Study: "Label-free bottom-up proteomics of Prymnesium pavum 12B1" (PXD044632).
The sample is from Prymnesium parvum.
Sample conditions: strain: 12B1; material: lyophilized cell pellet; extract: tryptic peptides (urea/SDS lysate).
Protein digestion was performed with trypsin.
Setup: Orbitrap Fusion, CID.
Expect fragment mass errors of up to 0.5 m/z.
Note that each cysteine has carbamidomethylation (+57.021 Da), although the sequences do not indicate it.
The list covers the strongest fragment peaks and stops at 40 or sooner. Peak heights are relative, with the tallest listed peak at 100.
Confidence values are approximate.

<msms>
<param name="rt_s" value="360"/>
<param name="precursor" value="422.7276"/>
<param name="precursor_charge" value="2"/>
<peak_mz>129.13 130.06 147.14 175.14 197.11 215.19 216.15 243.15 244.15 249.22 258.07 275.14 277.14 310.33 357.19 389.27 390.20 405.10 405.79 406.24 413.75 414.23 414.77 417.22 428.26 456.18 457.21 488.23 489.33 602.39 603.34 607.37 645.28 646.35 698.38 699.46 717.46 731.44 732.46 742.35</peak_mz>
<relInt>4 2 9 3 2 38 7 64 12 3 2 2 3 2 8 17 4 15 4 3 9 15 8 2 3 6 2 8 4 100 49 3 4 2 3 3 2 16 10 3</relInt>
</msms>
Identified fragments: y1 147.14 | y2 275.14 | y3 389.27 | y4 488.23 | y5 602.39 | y6 731.44 | b2 243.15 | b3 357.19 | b4 456.18 | b6 698.38 | y1-H2O 129.13 | y2-NH3 258.07 | a2 215.19 | a4 428.26 | precursor-H2O++ 413.75 | y3 isotope 390.20 | b4 isotope 457.21 | y5 isotope 603.34
Best candidate: IENVNQK
Conf.: 99%
Modified residues: none; Monoisotopic mass: 843.4450 Da; Precursor error: -5.2 ppm; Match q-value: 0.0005; Protein: 60S ribosomal protein L35a (AB1Y20_010896, A0AB34ISS4); Position in protein: 36-42; Species: Prymnesium parvum; Observed mass: 843.441 Da; Stretches of unproven order: none